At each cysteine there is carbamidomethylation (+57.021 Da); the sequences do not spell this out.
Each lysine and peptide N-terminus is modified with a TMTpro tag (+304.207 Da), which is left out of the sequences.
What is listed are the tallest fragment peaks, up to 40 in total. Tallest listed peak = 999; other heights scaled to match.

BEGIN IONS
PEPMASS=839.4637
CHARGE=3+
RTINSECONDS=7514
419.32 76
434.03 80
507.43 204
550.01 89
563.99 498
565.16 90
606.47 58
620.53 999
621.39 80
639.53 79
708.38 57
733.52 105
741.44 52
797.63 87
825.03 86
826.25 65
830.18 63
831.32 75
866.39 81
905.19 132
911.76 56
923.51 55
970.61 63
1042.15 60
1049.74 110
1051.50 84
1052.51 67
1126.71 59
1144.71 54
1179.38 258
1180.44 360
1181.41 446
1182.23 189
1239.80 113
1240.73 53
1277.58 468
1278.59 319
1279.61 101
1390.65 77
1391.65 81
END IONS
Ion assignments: y3 +PFR 419.32, y6 +GMT 708.38, y8 +SQ 923.51, y10 +GA 1051.50, y11 +E 1180.44, y12 +P 1277.58, y12(2+) 639.53, y13 +L 1390.65, y16(2+) +KFI 1042.15, b2 +EK 866.39, b3(2+) +F 507.43, b4 +I 1126.71, b4(2+) 563.99, b5 +L 1239.80, b5(2+) 620.53, b7(2+) +PE 733.52, b9(2+) +GA 797.63, b11(2+) +SQ 905.19, b14(2+) +GMT 1049.74, y10+i 1052.51, b5+i 1240.73, y12+i 1278.59, y13+i 1391.65
Sequence: EKFILPEGASQGMTPFR
Confidence: 99%
PTMs: only the fixed ones; Molecular formula: C102[13C]14H184N24[15N]4O31S; Theoretical neutral mass: 2515.3754 Da; Mass error: -2.4 ppm; Protein: Microtubule-actin cross-linking factor 1, isoforms 6/7 (MACF1, O94854); Protein positions: 3327-3343; Species: Homo sapiens; Measured neutral mass: 2515.369 Da; Order not fixed by the main ion series: G8-A9, S10-Q11, G12-T14, P15-R17

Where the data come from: The sample was prepared from Homo sapiens. Sample details: strain: HEK293A; material: cells; extract: streptavidin pulldown of biotinylated proteins; multiplexed conditions: Galphaq(Q209L)-TurboID, Galphaq(wild type)-TurboID, TurboID-CaaX control. enzyme=trypsin. Spectra were acquired by CID fragmentation; the instrument was Orbitrap Fusion. Low-resolution MS/MS; allow 0.5 m/z on fragment masses.